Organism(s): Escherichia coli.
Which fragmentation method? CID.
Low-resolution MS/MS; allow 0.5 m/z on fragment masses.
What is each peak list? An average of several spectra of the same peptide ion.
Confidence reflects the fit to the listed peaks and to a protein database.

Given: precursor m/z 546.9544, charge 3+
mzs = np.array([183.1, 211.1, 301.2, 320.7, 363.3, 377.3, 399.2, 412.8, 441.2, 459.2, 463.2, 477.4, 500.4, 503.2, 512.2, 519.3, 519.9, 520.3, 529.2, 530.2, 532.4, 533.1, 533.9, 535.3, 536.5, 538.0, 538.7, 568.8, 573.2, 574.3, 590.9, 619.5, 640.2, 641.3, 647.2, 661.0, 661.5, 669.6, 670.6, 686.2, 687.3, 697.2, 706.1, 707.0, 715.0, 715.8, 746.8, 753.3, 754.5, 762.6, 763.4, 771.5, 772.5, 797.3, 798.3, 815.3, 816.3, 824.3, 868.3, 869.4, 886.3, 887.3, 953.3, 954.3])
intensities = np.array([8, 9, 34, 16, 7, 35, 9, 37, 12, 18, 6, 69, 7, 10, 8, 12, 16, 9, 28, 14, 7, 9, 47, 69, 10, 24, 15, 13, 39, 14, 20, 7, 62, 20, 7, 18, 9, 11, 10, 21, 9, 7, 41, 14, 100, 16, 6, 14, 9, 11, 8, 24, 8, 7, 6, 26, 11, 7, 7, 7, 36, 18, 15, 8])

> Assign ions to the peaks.
183.1 → a(2)
211.1 → b(2)
301.2 → y(3)
320.7 → b(5)²⁺
377.3 → b(6)²⁺
412.8 → b(7)²⁺
441.2 → y(5)-H2O
459.2 → y(5)
477.4 → b(8)²⁺
500.4 → y(10)²⁺
503.2 → b(4)
533.9 → b(9)²⁺
568.8 → y(11)²⁺
573.2 → y(6)
574.3 → y(6) M+1
590.9 → b(10)²⁺
619.5 → b(11)²⁺
640.2 → b(5)
641.3 → b(5) M+1
669.6 → b(12)²⁺
686.2 → y(7)
687.3 → y(7) M+1
715.0 → y(13)²⁺
746.8 → b(14)²⁺
753.3 → b(6)
771.5 → y(14)²⁺
797.3 → y(8)-H2O
815.3 → y(8)
816.3 → y(8) M+1
824.3 → b(7)
868.3 → y(9)-H2O
869.4 → y(9)-NH3
886.3 → y(9)
887.3 → y(9) M+1
953.3 → b(8)
954.3 → b(8) M+1

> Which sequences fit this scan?
PLYEHIAELNGTPGK
P(correct): 0.99

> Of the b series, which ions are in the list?
b2, b4, b5, b6, b7, b8, b9, b10, b11, b12 and b14.

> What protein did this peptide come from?
Enolase (eno, P0A6P9), residues 129 to 143.